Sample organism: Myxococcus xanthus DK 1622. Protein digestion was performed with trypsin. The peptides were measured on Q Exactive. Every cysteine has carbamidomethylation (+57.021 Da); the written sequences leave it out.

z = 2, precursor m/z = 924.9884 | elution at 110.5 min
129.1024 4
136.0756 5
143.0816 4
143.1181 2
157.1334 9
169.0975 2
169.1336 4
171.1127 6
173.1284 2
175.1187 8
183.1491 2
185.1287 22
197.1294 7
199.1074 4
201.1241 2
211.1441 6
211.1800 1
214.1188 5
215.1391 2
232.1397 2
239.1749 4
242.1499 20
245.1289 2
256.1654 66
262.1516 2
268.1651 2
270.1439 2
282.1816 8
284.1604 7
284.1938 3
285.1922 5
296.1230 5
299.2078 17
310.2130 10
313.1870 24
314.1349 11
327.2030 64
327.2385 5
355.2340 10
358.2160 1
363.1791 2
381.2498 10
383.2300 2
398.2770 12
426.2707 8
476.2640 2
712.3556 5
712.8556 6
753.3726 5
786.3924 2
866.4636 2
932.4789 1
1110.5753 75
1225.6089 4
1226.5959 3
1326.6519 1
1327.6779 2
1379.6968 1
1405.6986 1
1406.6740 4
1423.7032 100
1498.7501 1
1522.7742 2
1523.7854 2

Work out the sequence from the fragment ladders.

A neutral mass of 1847.962 Da follows from the precursor at m/z 924.9884 with charge 2+.

y ions in order from the C-terminus, measured from water plus a proton (19.018):
y1 175.1187: +156.1009 = R
y2 232.1397: +57.0210 = G
y3 363.1791: +131.0394 = M
y4 476.2640: +113.0849 = L/I
y6 753.3726: +277.1086 = a gap that could be N + Y
y7 866.4636: +113.0910 = L/I
y9 1110.5753: +244.1117 = a gap that could be F + P, or L/I + M
y10 1225.6089: +115.0336 = D
y11 1326.6519: +101.0430 = T
y12 1423.7032: +97.0513 = P
y13 1522.7742: +99.0710 = V
How far from the last y ion to MH+? 326.20 = residues not identified by this step

The b ions, taken from the N-terminus, build up from a proton (1.007):
b2 185.1287: +184.1214 = a gap that could be A + L/I
b3 256.1654: +71.0367 = A
b4 327.2030: +71.0376 = A
b5 426.2707: +99.0677 = V

Result: [184.1214]AAVPTD[244.1117]L[277.1086]LMGR, incomplete where a mass is shown. Read L as L or I.

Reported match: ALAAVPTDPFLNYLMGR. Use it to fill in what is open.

AL weighs 184.121, for the gap of 184.1214.
PF weighs 244.121, for the gap of 244.1117.
NY weighs 277.106, for the gap of 277.1086.
Peptide mass: 1847.960 Da (calculated).

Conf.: 0.99
Peaks accounted for:
| m/z | ion |
|---|---|
| 175.1187 | y1 |
| 232.1397 | y2 |
| 363.1791 | y3 |
| 476.2640 | y4 |
| 753.3726 | y6 |
| 866.4636 | y7 |
| 1110.5753 | y9 |
| 1225.6089 | y10 |
| 1326.6519 | y11 |
| 1423.7032 | y12 |
| 712.3556 | y12^2 |
| 1522.7742 | y13 |
| 185.1287 | b2 |
| 256.1654 | b3 |
| 327.2030 | b4 |
| 426.2707 | b5 |
| 1405.6986 | y12-H2O |
| 1406.6740 | y12-NH3 |
| 157.1334 | a2 |
| 299.2078 | a4 |
| 398.2770 | a5 |
| 143.0816 | AA internal |
| 143.1181 | AV-CO internal |
| 169.1336 | VP-CO internal |
| 171.1127 | AV internal |
| 197.1294 | VP internal |
| 199.1074 | PT internal |
| 242.1499 | AAV internal |
| 245.1289 | PF internal |
| 268.1651 | AVP internal |
| 296.1230 | PTD-H2O internal |
| 314.1349 | PTD internal |
| 355.2340 | LAAV internal |
| 136.0756 | immonium Y |
| 712.8556 | y12^2 M+1 |
| 1523.7854 | y13 M+1 |